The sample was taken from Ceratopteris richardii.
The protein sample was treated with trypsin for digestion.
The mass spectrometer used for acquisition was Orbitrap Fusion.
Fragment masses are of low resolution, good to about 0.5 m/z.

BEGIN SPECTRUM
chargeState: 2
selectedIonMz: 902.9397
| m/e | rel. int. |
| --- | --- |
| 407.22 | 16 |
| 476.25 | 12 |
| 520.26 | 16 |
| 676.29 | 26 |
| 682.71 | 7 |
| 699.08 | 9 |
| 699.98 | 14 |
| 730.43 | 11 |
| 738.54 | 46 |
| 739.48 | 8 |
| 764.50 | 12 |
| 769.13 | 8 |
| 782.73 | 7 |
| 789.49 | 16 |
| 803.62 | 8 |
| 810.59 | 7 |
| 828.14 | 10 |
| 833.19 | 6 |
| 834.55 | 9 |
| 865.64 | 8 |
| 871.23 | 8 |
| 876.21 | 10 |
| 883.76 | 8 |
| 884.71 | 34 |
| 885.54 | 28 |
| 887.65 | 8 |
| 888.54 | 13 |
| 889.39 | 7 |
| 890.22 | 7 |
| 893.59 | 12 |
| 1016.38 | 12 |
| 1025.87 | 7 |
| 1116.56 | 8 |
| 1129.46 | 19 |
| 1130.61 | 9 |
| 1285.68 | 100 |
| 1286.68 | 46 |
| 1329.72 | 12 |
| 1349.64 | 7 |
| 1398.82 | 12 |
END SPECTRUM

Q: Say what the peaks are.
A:
m/z 476.25: y4
m/z 676.29: y6
m/z 789.49: y7
m/z 888.54: y8
m/z 1285.68: y12
m/z 1398.82: y13
m/z 699.98: y13²⁺
m/z 764.50: y14²⁺
m/z 407.22: b3
m/z 520.26: b4
m/z 1129.46: b10
m/z 1329.72: b12
m/z 1016.38: b9 or y9
m/z 889.39: y8+i
m/z 1130.61: b10+i
m/z 1286.68: y12+i

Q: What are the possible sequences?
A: NYELPDGQVITVGDER, very high

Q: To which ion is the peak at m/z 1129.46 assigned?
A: The annotation at m/z 1129.46 is b10, which stands for the first 10 residues (NYELPDGQVI), charge 1+.

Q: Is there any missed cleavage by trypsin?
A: No.